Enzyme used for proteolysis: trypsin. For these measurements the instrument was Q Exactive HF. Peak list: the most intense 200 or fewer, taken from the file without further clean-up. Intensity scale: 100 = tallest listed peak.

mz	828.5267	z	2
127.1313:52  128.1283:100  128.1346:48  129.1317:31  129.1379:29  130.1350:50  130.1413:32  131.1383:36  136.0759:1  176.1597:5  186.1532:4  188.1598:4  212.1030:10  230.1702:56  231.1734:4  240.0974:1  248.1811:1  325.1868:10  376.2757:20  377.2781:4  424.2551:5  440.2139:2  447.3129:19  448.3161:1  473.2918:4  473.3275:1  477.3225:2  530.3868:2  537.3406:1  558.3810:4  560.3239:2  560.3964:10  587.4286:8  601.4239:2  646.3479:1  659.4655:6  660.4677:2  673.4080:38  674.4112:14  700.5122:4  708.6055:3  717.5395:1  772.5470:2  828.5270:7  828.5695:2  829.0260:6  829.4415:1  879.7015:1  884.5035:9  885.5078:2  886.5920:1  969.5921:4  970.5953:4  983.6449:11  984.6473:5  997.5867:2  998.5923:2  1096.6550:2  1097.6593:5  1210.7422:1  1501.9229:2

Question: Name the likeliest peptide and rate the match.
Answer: LSK(tmt)DPNIVIAK(tmt)
Estimated confidence: 99%

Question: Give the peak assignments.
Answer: tag reporter (127.1313); tag reporter (128.1283); tag reporter (128.1346); tag reporter (129.1317); tag reporter (129.1379); tag reporter (130.1350); tag reporter (130.1413); tag reporter (131.1383); internal PN (212.1030); tag ion (230.1702); tag ion M+1 (231.1734); internal PNI (325.1868); y1 (376.2757); y1 M+1 (377.2781); internal PNIV (424.2551); internal DPNI (440.2139); y2 (447.3129); y2 M+1 (448.3161); internal K(tmt)D (473.2918); a3 (530.3868); internal PNIVI (537.3406); b3 (558.3810); internal SK(tmt)D (560.3239); y3 (560.3964); y4 (659.4655); y4 M+1 (660.4677); b4 (673.4080); b4 M+1 (674.4112); y5 (772.5470); precursor++ (828.5270); precursor++ M+1 (829.0260); b6 (884.5035); b6 M+1 (885.5078); y6 (886.5920); a7 (969.5921); a7 M+1 (970.5953); y7 (983.6449); y7 M+1 (984.6473); b7 (997.5867); b7 M+1 (998.5923); b8 (1096.6550)

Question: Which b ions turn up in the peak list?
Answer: b3, b4, b6, b7 and b8.

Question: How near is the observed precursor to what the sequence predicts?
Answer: m/z (calc) = 828.5266; error = +0.1 ppm.

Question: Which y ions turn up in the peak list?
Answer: y1, y2, y3, y4, y5, y6 and y7.